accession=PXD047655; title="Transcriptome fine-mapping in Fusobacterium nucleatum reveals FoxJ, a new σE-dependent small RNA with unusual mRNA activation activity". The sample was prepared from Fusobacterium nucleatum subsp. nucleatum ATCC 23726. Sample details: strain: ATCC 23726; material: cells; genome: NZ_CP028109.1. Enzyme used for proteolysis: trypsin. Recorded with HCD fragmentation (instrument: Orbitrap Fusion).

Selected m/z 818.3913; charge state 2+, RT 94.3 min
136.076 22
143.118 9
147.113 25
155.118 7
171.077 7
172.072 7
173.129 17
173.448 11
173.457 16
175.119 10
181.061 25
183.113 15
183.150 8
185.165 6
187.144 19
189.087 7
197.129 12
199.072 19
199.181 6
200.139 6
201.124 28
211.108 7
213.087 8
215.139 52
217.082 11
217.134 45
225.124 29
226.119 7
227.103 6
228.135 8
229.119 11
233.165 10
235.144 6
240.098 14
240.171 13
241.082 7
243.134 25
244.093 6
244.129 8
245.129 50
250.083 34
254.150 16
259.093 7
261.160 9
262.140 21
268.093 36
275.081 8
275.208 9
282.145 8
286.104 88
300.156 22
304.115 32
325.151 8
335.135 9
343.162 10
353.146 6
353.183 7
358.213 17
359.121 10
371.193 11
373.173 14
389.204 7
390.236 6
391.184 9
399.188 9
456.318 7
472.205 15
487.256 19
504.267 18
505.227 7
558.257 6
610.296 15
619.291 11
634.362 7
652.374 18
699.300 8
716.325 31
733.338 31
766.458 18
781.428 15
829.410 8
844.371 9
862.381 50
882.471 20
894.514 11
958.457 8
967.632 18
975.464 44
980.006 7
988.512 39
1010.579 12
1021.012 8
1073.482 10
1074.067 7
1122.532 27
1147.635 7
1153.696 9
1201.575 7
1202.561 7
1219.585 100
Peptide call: ESSLPFIENDLEDK [99%]
PTMs: none
Chemical formula: C71H110N16O28
Calculated monoisotopic mass: 1634.7675 Da
Precursor error: +0.3 ppm
Share of listed intensity explained: 40%
Backbone bonds with an ion: 12 of 13
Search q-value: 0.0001
Protein match: Chorismate synthase (aroC, D5REH4)
Observed mass: 1634.768 Da
Fragment annotation: y1+ (147.113), a2+ (189.087), b2-H2O+ (199.072), b2+ (217.082), y2-H2O+ (244.129), y2+ (262.140), b3-H2O+ (286.104), b3+ (304.115), NDL internal (343.162), LPF internal (358.213), END internal (359.121), y3-H2O+ (373.173), y3+ (391.184), b4-H2O+ (399.188), IEND internal (472.205), PFIE internal (487.256), y4+ (504.267), y10++ (610.296), y5+ (619.291), PFIEND internal (716.325), y6+ (733.338), y7-H2O+ (844.371), y7+ (862.381), y8+ (975.464), y9+ (1122.532), y10-H2O+ (1201.575), y10-NH3+ (1202.561), y10+ (1219.585)